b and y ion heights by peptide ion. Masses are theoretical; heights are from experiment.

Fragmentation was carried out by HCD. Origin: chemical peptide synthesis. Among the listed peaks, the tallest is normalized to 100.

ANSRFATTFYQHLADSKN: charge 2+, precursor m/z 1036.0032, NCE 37
1287.612 <100> <b11+>
996.490 <50> <b9+>
1159.553 <46> <b10+>
712.839 <28> <b12++>
712.844 <28> <y12++>
849.421 <24> <b8+>
647.326 <16> <b6+>
647.336 <16> <y6+>
348.188 <15> <y3+>
261.156 <14> <y2+>
429.220 <12> <b4+>
1424.671 <12> <b12+>
1424.680 <12> <y12+>
534.252 <12> <y5+>
862.413 <8> <b15++>
769.381 <8> <b13++>
784.395 <7> <y7+>
748.362 <7> <y13++>
748.374 <7> <b7+>
576.289 <6> <b5+>
273.119 <6> <b3+>
498.749 <6> <b9++>
905.929 <5> <b16++>
463.215 <5> <y4+>
580.280 <5> <b10++>
186.087 <4> <b2+>
804.900 <4> <b14++>

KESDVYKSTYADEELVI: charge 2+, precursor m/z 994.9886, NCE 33
823.365 <100> <b14++>
722.336 <74> <b6+>
694.322 <57> <b12++>
559.272 <55> <b5+>
850.430 <52> <b7+>
460.204 <43> <b4+>
758.844 <36> <b13++>
231.170 <28> <y2+>
879.907 <27> <b15++>
866.420 <22> <y15++>
258.145 <19> <b2+>
1387.638 <18> <b12+>
1038.510 <16> <b9+>
601.290 <16> <b10++>
345.177 <11> <b3+>

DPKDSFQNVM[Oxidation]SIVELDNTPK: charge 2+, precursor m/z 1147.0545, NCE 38
244.166 <100> <y2+>
341.182 <36> <b3+>
459.256 <25> <y4+>
687.367 <22> <y6+>
574.283 <21> <y5+>
147.113 <17> <y1+>
818.368 <9> <b7+>
816.410 <9> <y7+>
213.087 <8> <b2+>
543.241 <8> <b5+>
345.213 <8> <y3+>
1115.594 <6> <y10+>
915.478 <6> <y8+>

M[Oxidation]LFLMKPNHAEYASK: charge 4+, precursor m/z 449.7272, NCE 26
508.743 <100> <y9++>
512.594 <61> <y13+++>
463.571 <36> <y12+++>
468.245 <33> <y4+>
147.113 <31> <y1+>
597.288 <31> <y5+>
572.791 <25> <y10++>
668.325 <23> <y6+>
425.877 <20> <y11+++>
638.311 <19> <y11++>
443.555 <18> <b11+++>
694.853 <16> <y12++>
305.182 <16> <y3+>
550.289 <15> <y14+++>
234.145 <14> <y2+>
1016.480 <13> <y9+>
408.195 <13> <b3+>
261.127 <13> <b2+>
339.498 <10> <y9+++>
460.217 <8> <y8++>
403.196 <8> <y7++>
805.384 <7> <y7+>
334.666 <7> <y6++>
496.259 <6> <b8++>
768.387 <4> <y13++>
521.279 <4> <b4+>
664.828 <4> <b11++>
376.861 <3> <b9+++>

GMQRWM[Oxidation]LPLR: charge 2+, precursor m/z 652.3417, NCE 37
175.119 <100> <y1+>
385.256 <32> <y3+>
473.229 <17> <b4+>
498.340 <13> <y4+>
831.455 <10> <y6+>
919.428 <9> <b7+>
659.308 <8> <b5+>
189.069 <8> <b2+>
317.128 <7> <b3+>
403.675 <5> <b6++>
806.344 <5> <b6+>

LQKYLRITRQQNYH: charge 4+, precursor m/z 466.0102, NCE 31
540.630 <100> <y12+++>
156.077 <54> <y1+>
583.317 <32> <y13+++>
497.932 <14> <y11+++>
242.150 <9> <b2+>
746.394 <8> <y11++>
771.947 <5> <b12++>
514.967 <3> <b12+++>
319.140 <2> <y2+>
443.578 <2> <y10+++>
664.863 <2> <y10++>
845.401 <2> <y6+>
810.442 <2> <y12++>
569.321 <1> <b13+++>
433.183 <1> <y3+>
530.270 <1> <y8++>